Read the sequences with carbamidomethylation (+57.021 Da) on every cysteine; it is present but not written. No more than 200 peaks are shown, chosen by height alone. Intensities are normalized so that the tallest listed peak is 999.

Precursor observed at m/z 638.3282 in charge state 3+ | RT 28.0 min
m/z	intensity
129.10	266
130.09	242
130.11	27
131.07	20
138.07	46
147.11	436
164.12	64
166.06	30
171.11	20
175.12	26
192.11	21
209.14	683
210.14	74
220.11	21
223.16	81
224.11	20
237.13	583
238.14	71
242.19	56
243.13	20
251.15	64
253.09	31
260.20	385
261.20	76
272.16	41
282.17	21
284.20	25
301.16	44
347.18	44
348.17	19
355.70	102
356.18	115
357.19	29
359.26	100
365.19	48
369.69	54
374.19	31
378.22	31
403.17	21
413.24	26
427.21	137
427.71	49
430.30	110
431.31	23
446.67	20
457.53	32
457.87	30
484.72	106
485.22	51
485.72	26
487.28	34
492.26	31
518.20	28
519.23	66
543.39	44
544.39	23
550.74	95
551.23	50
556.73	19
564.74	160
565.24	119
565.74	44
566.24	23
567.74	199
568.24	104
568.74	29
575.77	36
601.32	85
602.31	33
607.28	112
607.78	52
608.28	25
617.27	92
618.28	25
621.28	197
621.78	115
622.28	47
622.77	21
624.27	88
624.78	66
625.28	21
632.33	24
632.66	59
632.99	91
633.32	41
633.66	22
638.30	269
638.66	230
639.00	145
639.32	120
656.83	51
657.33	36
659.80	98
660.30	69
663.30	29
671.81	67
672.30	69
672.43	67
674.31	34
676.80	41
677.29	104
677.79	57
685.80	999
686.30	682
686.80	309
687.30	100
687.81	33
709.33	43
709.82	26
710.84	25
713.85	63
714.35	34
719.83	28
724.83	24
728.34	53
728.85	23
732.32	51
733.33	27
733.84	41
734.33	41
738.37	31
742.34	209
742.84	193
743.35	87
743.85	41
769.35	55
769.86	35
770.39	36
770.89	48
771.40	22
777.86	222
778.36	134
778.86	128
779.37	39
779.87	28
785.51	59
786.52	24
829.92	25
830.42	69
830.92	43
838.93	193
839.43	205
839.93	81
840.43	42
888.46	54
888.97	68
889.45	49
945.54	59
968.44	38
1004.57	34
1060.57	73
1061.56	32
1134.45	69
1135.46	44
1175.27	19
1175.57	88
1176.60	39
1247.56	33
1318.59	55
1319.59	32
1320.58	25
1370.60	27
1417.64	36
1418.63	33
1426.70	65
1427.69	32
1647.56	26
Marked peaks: y1-H2O (129.10) | y1-NH3 (130.09) | y1-H2O isotope (130.11) | y1 (147.11) | int. AV (171.11) | a2 (209.14) | a2 isotope (210.14) | int. HI-CO (223.16) | b2 (237.13) | b2 isotope (238.14) | y2-H2O (242.19) | int. LE (243.13) | int. HI (251.15) | int. HD (253.09) | y2 (260.20) | y2 isotope (261.20) | int. IAV (284.20) | b5^2 (301.16) | b3-H2O (356.18) | b3-H2O isotope (357.19) | y3 (359.26) | int. HIN (365.19) | b6^2 (369.69) | b3 (374.19) | int. EIAV (413.24) | b7^2 (427.21) | b7^2 isotope (427.71) | y4 (430.30) | y4 isotope (431.31) | b8^2 (484.72) | b8^2 isotope (485.22) | b4 (487.28) | int. DCLE (518.20) | y5 (543.39) | y5 isotope (544.39) | b9^2 (564.74) | b9^2 isotope (565.24) | b9^2 2nd isotope (565.74) | b9^2 3rd isotope (566.24) | b5 (601.32) | b10^2 (621.28) | b10^2 isotope (621.78) | b10^2 2nd isotope (622.28) | p-H2O^3 (632.33) | p-NH3^3 (632.66) | p-NH3^3 isotope (632.99) | p-NH3^3 2nd isotope (633.32) | p-NH3^3 3rd isotope (633.66) | y11^2 (656.83) | y11^2 isotope (657.33) | y6 (672.43) | b11-H2O^2 (676.80) | b11-NH3^2 (677.29) | b11-NH3^2 isotope (677.79) | b11^2 (685.80) | b11^2 isotope (686.30) | b11^2 2nd isotope (686.80) | b11^2 3rd isotope (687.30) | y12^2 (713.85) | y12^2 isotope (714.35) | b12-H2O^2 (733.33) | b6 (738.37) | b12^2 (742.34) | b12^2 isotope (742.84) | b12^2 2nd isotope (743.35) | b12^2 3rd isotope (743.85) | b13-NH3^2 (769.35) | y13^2 (770.39) | y13^2 isotope (770.89) | y13^2 2nd isotope (771.40) | b13^2 (777.86) | b13^2 isotope (778.36) | b13^2 2nd isotope (778.86) | b13^2 3rd isotope (779.37) | y7 (785.51) | y7 isotope (786.52) | y14-H2O^2 (829.92) | y14-NH3^2 (830.42) | y14-NH3^2 isotope (830.92) | y14^2 (838.93) | y14^2 isotope (839.43) | y14^2 2nd isotope (839.93) | y14^2 3rd isotope (840.43) | y15^2 (888.46) | y15^2 isotope (888.97) | y8 (945.54) | b8 (968.44) | y9 (1060.57) | b11 (1370.60) | y12 (1426.70)
Match: HVHINHDDCLEIAVLK - 0.99
Modified residues: only the fixed ones
Elemental formula: C83H133N25O25S
Backbone bonds with an ion: 15 of 15
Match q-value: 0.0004
Measured neutral mass: 1911.963 Da
Termini: one end was not made by the enzyme
Residues the ladder does not order: none

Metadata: Organisms in this study: Escherichia coli and Saccharomyces cerevisiae. The protease used was trypsin. The spectra come from Orbitrap Exploris 480, and fragmentation was by HCD.